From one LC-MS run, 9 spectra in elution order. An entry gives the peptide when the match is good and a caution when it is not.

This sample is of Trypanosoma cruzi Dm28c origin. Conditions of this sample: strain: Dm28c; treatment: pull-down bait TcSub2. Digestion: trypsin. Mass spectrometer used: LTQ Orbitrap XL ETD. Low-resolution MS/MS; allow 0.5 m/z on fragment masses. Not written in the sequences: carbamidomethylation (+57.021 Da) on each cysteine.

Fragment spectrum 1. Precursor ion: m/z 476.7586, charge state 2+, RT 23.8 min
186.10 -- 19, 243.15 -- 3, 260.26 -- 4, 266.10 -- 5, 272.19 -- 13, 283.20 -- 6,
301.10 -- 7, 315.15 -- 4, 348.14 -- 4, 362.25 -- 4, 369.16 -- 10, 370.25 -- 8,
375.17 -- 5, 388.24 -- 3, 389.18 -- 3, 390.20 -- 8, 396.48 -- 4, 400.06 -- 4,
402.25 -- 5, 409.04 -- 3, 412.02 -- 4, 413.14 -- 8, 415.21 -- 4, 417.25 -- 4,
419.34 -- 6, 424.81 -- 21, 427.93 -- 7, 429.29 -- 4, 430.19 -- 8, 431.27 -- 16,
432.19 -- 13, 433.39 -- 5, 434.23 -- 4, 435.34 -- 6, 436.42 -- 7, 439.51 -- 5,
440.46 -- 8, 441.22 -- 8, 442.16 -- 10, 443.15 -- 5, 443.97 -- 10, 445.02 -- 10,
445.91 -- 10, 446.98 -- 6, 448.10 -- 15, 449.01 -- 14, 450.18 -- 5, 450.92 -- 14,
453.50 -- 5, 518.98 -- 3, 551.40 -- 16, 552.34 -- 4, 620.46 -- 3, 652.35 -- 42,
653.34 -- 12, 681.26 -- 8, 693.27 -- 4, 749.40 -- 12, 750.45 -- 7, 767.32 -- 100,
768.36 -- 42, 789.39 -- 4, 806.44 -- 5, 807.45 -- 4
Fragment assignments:
mz,ion
260.26,y2 +LK
388.24,y3 +Q
551.40,y4 +Y
652.35,y5 +T
767.32,y6 +D
186.10,b2 +GK
301.10,b3 +D
402.25,b4 +T
693.27,b6 +YQ
806.44,b7 +L
243.15,y2-17
749.40,y6-18
789.39,b7-17
552.34,y4 M+1
653.34,y5 M+1
768.36,y6 M+1
Match: GKDTYQLK - 0.98
Calculated monoisotopic mass: 951.5025 Da
Matched intensity: 45%
Stretches of unproven order: G1-K2

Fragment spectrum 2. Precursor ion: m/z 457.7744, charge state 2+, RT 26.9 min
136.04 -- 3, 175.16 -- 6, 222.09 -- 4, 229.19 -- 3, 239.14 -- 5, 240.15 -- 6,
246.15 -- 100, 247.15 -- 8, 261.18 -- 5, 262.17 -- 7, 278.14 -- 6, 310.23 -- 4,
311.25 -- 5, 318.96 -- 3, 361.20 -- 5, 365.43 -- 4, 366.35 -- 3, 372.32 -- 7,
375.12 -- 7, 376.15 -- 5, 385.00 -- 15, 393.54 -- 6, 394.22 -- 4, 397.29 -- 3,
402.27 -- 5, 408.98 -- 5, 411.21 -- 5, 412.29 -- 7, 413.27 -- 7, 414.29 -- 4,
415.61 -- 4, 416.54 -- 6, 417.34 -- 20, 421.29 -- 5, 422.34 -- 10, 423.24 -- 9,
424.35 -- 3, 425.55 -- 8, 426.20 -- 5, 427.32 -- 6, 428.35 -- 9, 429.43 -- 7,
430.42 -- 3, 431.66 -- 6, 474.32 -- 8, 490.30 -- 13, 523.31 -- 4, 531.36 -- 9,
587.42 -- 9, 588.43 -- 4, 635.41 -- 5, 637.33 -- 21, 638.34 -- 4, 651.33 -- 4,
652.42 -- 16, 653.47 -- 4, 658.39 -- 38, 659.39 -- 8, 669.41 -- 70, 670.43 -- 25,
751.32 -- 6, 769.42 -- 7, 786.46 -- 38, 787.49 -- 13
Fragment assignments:
mz,ion
175.16,y1 +R
246.15,y2 +A
361.20,y3 +D
474.32,y4 +L
587.42,y5 +L
658.39,y6 +A
786.46,y7 +Q
669.41,b6
769.42,y7-17
239.14,b2-18
240.15,b2-17
310.23,b3-18
311.25,b3-17
651.33,b6-18
652.42,b6-17
588.43,y5 M+1
653.47,b6-17 M+1
659.39,y6 M+1
670.43,b6 M+1
787.49,y7 M+1
Match: KQALLDAR - 0.99
Calculated monoisotopic mass: 913.5345 Da
Matched intensity: 57%
From protein: 60S ribosomal subunit protein L31 (TCDM_14322, V5C333)
Stretches of unproven order: none

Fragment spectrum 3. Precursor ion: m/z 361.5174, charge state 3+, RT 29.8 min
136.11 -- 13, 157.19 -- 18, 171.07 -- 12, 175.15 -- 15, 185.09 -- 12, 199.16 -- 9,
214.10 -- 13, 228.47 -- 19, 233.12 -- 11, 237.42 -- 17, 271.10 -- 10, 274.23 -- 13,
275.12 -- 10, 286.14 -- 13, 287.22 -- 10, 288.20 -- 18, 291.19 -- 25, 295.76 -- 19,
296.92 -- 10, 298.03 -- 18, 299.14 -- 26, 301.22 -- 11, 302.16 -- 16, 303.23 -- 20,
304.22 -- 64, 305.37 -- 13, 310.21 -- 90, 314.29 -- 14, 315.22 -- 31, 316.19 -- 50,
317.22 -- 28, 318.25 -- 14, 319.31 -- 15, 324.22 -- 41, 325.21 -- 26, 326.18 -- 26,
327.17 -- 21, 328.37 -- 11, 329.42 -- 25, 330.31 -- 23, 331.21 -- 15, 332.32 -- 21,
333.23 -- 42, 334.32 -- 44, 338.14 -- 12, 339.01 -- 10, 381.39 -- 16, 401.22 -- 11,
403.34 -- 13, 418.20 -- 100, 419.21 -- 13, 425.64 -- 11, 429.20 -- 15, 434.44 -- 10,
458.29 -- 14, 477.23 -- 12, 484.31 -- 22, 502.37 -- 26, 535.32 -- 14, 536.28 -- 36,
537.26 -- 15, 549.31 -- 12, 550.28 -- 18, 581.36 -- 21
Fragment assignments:
mz,ion
175.15,y1 +R
418.20,y3 +NE
581.36,y4 +Y
291.19,y4^2
502.37,b4
333.23,b5^2 +Y
157.19,y1-18
324.22,b5-18^2
304.22,y2 or b2
401.22,b3 or y3-17
136.11,imm(Y)
419.21,y3 M+1
Match: RFPTYNER - 0.70

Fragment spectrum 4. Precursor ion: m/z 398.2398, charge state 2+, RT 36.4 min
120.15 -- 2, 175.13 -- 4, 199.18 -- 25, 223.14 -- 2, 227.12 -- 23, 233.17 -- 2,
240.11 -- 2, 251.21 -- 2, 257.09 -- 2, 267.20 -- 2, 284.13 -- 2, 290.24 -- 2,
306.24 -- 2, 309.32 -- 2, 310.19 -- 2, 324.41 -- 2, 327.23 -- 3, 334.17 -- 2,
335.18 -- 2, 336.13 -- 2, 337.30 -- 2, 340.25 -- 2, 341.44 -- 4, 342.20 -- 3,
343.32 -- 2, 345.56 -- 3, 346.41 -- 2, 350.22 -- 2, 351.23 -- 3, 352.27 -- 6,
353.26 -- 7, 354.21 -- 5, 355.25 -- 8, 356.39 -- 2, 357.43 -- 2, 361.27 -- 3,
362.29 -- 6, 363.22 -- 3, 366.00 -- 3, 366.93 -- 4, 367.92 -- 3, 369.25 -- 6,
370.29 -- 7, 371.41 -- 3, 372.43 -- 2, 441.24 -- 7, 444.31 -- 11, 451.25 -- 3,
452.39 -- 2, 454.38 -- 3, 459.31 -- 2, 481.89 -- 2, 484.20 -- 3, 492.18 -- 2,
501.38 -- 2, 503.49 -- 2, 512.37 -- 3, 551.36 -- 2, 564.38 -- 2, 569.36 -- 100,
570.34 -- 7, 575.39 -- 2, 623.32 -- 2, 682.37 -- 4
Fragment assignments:
mz,ion
441.24,y4
512.37,y5 +A
569.36,y6 +G
682.37,y7 +I
227.12,b2 +II
284.13,b3 +G
355.25,b4 +A
454.38,b5 +V
199.18,a2
327.23,a4
356.39,b4 M+1
570.34,y6 M+1
Match: IIGAVVHS - 0.90
Calculated monoisotopic mass: 794.4650 Da
Matched intensity: 55%
From protein: RRM domain-containing protein (C4B63_397g15, A0A2V2UGJ9)
Stretches of unproven order: V6-S8

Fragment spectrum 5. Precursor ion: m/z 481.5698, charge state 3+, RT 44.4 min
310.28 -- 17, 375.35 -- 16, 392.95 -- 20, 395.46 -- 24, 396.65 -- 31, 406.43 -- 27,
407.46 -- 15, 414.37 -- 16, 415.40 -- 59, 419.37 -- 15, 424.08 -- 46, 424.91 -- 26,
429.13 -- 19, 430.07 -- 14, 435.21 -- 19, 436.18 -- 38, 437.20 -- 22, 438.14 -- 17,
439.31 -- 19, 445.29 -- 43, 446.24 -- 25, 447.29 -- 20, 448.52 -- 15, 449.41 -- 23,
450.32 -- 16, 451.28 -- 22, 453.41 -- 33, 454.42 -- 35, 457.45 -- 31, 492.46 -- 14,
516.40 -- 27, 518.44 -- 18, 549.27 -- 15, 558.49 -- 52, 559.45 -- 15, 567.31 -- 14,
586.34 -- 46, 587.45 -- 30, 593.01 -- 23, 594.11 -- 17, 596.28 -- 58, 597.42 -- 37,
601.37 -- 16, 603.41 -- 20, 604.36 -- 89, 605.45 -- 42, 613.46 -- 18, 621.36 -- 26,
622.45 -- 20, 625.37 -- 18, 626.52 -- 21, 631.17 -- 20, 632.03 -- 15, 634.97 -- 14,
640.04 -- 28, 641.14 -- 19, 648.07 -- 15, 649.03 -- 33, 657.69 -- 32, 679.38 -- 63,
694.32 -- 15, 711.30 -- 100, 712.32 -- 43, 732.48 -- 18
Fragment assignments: no ion series assigned
Match: not identified

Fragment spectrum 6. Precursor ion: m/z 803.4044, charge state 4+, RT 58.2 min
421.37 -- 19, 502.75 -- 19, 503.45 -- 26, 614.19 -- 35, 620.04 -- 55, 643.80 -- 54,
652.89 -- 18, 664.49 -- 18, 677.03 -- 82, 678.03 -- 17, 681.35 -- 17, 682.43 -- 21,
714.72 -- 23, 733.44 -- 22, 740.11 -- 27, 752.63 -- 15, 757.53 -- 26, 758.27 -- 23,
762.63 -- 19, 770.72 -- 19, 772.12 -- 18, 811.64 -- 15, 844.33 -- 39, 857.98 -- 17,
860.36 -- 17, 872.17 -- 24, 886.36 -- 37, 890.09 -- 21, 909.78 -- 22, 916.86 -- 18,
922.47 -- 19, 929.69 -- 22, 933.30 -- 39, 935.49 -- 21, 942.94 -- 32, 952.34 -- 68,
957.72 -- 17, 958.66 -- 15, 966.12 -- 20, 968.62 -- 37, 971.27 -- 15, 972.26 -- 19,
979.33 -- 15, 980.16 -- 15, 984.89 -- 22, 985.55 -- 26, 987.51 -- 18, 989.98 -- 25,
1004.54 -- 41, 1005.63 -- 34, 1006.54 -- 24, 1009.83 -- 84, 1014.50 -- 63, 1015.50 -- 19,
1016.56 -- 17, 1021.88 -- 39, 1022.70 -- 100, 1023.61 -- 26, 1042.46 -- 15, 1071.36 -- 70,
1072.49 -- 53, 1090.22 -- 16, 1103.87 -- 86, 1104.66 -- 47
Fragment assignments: no ion series assigned
Match: none found

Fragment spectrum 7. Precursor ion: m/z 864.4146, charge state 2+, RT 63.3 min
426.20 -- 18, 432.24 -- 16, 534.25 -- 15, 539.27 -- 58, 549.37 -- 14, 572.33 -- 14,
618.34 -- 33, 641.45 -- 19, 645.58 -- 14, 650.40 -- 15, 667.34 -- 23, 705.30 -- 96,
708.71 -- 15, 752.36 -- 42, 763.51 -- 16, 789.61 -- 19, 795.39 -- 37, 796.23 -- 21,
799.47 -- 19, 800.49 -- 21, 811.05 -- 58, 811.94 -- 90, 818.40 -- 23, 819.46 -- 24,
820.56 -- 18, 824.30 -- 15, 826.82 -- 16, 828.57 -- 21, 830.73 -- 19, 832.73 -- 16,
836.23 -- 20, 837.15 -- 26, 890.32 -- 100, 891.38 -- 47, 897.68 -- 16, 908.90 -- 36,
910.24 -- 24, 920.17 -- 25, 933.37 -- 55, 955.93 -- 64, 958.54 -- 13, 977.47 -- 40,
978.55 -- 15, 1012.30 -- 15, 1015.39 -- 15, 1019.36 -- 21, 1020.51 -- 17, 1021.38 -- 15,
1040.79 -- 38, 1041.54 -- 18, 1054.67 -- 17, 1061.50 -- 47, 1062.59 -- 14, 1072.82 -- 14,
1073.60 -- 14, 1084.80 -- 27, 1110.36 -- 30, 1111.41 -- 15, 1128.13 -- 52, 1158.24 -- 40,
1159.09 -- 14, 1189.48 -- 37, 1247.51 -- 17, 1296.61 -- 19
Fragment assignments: no ion series assigned
Match: unidentified

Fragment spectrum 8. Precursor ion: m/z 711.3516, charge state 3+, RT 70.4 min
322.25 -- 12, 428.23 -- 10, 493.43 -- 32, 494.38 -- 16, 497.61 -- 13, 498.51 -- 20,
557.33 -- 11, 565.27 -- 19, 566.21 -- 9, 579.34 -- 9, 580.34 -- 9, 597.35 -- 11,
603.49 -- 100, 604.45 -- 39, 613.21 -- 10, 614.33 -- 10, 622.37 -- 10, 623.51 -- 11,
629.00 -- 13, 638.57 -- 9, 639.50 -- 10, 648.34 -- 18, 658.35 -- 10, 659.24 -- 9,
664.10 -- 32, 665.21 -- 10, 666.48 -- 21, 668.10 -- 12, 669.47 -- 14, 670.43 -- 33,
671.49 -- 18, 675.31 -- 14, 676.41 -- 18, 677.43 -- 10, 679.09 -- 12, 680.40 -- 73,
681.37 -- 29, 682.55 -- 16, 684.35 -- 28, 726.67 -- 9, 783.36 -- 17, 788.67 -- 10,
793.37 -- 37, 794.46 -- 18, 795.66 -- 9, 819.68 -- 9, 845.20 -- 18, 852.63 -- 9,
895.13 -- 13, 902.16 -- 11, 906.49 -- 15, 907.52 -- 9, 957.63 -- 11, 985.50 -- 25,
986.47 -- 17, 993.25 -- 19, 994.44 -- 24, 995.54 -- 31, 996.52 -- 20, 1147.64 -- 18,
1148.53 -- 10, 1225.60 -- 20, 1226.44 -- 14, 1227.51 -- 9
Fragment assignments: no ion series assigned
Match: unidentified

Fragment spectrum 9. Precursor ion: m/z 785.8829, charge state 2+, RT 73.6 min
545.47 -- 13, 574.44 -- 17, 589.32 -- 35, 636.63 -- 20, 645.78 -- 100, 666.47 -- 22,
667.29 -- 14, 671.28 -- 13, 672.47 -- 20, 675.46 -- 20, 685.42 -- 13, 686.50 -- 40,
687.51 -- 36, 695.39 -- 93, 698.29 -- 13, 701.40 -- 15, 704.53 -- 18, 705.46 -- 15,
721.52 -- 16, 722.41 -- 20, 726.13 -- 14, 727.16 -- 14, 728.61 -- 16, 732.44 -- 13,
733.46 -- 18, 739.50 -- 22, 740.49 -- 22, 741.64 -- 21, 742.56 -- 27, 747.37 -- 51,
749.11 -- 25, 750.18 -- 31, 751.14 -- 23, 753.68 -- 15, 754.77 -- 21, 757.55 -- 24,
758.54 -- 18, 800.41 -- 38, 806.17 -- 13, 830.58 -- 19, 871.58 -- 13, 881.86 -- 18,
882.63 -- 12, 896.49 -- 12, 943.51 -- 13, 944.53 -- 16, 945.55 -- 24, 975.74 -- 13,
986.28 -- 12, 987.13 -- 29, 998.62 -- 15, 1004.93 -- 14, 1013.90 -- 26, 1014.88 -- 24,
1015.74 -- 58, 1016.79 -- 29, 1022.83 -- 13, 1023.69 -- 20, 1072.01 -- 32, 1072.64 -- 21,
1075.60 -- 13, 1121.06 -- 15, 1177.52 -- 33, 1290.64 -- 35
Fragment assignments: no ion series assigned
Match: none found